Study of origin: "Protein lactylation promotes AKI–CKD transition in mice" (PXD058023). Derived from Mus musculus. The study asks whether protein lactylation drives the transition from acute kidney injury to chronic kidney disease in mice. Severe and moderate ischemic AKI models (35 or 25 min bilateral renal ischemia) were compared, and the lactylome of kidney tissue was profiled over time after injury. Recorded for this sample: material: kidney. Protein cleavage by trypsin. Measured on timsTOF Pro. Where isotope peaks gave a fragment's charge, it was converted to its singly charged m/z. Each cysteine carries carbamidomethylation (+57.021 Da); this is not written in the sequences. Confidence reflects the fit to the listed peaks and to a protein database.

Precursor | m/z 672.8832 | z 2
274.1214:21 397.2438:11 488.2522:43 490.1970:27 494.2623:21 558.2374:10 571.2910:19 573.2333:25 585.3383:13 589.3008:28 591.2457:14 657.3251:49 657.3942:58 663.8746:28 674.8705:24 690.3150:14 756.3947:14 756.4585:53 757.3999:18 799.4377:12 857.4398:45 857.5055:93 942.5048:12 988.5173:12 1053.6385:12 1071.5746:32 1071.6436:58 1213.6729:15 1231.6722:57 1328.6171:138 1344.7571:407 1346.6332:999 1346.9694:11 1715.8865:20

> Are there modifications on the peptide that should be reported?
Yes. The peptide carries the following: hydroxyisobutyrylation on K3.

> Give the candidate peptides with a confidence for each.
LCK(hib)TVGATALPK
ID confidence: 90%
Alternative assignments: none found

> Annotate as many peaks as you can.
| m/z | ion |
|---|---|
| 274.1214 | b2 |
| 488.2522 | b3 |
| 571.2910 | b4-18 |
| 589.3008 | b4 |
| 657.3942 | y7 |
| 663.8746 | precursor-18^2+ |
| 756.4585 | y8 |
| 857.5055 | y9 |
| 988.5173 | b9 |
| 1053.6385 | y10-18 |
| 1071.6436 | y10 |
| 1213.6729 | y11-18 |
| 1231.6722 | y11 |
| 1344.7571 | precursor |

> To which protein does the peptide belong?
T-complex protein 1 subunit theta (Cct8, P42932), residues 324 to 335 (not unique: other genes encoding it, 1).

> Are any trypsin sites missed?
None present.